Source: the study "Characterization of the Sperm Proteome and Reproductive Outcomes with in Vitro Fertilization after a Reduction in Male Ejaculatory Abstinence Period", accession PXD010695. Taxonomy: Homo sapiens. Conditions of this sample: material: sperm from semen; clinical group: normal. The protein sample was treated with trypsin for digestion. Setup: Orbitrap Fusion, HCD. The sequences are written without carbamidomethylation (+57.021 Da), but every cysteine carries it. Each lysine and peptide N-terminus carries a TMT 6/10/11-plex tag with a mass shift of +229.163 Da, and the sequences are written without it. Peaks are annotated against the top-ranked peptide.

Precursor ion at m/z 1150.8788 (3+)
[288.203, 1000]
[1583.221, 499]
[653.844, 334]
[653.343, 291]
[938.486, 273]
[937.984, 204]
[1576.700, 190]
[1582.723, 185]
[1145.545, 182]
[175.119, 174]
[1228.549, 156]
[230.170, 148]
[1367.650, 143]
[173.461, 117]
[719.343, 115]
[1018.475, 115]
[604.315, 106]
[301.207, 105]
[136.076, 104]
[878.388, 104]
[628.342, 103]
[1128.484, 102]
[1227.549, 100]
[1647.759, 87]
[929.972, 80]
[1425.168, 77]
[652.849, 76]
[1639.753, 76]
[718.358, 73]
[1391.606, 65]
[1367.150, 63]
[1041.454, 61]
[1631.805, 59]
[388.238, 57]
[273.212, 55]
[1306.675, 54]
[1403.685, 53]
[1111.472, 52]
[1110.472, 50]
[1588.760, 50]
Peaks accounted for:
ion	m/z
y1 +R	175.119
y2 +L	288.203
y5 +PQN(+0.98)	628.342
y10²⁺	653.343
y15²⁺	937.984
y22²⁺	1367.150
b1 +A	301.207
b2 +S	388.238
b4 +SE	604.315
b5 +N	718.358
b6 +C	878.388
b7 +Y	1041.454
b8 +S	1128.484
b9 +V	1227.549
y11-NH3	1403.685
b8-H2O	1110.472
a1	273.212
imm. Y	136.076
cleaved tag	230.170
y10²⁺ iso1	653.844
y15²⁺ iso1	938.486
b8-H2O iso1	1111.472
y22²⁺ iso1	1367.650
First choice: ASSENCYSVYADQVNIDYLMNRPQN(+0.98)LR - 99%
Modifications: deamidation on N25
Elemental formula: C144[13C]4H229N40[15N]O50S2
Precursor error: -1.1 ppm
Share of listed intensity explained: 63%
Bond coverage: 13 of 26
Source protein: A-kinase anchor protein 4 (AKAP4, Q5JQC9)
Protein positions: 150-176
Species: Homo sapiens
Order not fixed by the main ion series: S3-E4, Y10-D12, Q13-D17, Y18-R22, P23-N25